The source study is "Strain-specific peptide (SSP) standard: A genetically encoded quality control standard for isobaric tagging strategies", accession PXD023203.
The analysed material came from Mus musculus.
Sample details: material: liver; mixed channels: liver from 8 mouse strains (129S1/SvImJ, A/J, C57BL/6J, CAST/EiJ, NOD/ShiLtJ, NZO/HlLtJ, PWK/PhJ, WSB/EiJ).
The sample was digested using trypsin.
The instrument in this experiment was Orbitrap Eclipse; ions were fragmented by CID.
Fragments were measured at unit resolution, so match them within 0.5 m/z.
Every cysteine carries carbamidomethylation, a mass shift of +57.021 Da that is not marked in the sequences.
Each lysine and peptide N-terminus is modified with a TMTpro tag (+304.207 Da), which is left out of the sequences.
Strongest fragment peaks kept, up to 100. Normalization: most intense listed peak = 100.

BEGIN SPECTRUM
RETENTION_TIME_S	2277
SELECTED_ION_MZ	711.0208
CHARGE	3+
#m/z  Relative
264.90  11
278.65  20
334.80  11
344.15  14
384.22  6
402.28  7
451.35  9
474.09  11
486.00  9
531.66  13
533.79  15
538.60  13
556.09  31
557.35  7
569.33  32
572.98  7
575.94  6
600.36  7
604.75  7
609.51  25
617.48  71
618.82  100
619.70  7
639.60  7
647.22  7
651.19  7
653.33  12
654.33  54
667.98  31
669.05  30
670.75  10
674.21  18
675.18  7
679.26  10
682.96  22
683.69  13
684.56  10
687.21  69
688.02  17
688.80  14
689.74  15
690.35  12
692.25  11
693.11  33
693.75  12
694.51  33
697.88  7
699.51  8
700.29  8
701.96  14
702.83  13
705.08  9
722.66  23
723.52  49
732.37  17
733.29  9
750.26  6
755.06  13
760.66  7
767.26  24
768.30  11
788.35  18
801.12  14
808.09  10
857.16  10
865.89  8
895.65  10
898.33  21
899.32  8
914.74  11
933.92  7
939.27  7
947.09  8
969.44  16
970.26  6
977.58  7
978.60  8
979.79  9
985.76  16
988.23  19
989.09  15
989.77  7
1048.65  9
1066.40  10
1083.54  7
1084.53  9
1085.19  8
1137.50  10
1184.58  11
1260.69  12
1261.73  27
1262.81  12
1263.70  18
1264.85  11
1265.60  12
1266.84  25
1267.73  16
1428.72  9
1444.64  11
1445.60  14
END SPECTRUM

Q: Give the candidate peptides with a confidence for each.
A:
#1 NHMPYTNAMVHEVQR | 0.99

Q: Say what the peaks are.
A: 617.48 = b8++, 687.21 = b3, 556.09 = b2, 767.26 = y6, 722.66 = y12++, 682.96 = b9++, 898.33 = y7, 278.65 = b2++, 788.35 = y13++, 732.37 = b10++, 688.02 = b3 iso1, 969.44 = y8, 344.15 = b3++, 1445.60 = b10-H2O, 768.30 = y6 iso1, 914.74 = b13++, 474.09 = b5++, 334.80 = y5++, 1184.58 = y10, 1444.64 = y12, 1066.40 = y9-NH3, 705.08 = parent-H2O+++, 899.32 = y7 iso1, 402.28 = y3, 1083.54 = y9, 651.19 = y5-NH3, 970.26 = y8 iso1, 750.26 = y6-NH3

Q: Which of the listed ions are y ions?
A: y3, y5, y6, y7, y8, y9, y10, y12 and y13.

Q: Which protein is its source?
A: Cytochrome P450 2C40 (Cyp2c40, P56657), residues 343 to 357; it is shared, with other genes numbering 2.

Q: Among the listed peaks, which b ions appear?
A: b2, b3, b5, b8, b9, b10 and b13.